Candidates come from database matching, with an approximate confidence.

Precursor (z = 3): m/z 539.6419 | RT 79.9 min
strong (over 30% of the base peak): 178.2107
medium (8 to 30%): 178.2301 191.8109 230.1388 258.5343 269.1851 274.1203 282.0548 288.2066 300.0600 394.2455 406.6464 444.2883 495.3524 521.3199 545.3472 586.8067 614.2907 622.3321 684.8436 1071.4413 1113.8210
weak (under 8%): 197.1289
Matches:
- QLFDQVVK[GG]TVGLR [90%]
Intensity explained: 15%
Bonds covered: 4 of 12
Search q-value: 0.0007
From protein: Radixin (RDX, P35241)
Residues: 28-40
Neutral mass: 1615.904 Da
Order not shown by the fragments: Q1-V7, V10-G11, L12-R13
Peak assignments: 288.2066 y2, 394.2455 y6++, 444.2883 y4, 545.3472 y5, 614.2907 b5-H2O

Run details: Material from Homo sapiens was analysed. Recorded for this sample: strain: HEK293T; material: cells; extract: K-ε-GG ubiquitin remnant peptide enrichment. Digestion of the proteins employed trypsin. For these measurements the instrument was Orbitrap Fusion Lumos and fragmentation was done by HCD.